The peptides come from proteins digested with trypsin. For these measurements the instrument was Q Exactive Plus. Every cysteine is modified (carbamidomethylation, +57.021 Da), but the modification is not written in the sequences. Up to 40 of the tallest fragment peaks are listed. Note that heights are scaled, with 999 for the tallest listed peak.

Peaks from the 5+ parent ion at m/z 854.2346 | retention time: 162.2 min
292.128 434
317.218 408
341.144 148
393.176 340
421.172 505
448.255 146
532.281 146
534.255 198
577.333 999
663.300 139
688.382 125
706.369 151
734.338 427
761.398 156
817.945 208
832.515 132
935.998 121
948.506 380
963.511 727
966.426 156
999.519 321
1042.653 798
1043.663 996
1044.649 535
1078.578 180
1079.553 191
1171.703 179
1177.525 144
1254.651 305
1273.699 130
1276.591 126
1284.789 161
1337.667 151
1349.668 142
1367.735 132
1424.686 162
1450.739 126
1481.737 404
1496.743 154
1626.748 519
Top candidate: AGEYIEASYMNLQRPYTVAIAGYALALM(ox)NKLEEPYLGK 0.90
Modified residues: oxidation on M28
Elemental formula: C194H300N46O58S2
Calculated monoisotopic mass: 4266.1381 Da
Precursor mass error: -0.3 ppm
Matched intensity: 51%
Backbone bonds with an ion: 14 of 37
Measured neutral mass: 4266.137 Da
Labelled peaks:
292.13 int(AGY)
317.22 y3
393.18 a4
421.17 b4
534.26 b5
577.33 y5
663.30 b6
706.37 y6
734.34 b7
761.40 y13²⁺
817.95 y14²⁺
948.51 y8
963.51 y17²⁺
966.43 b9-H2O
1337.67 y11
1450.74 y12
1626.75 b14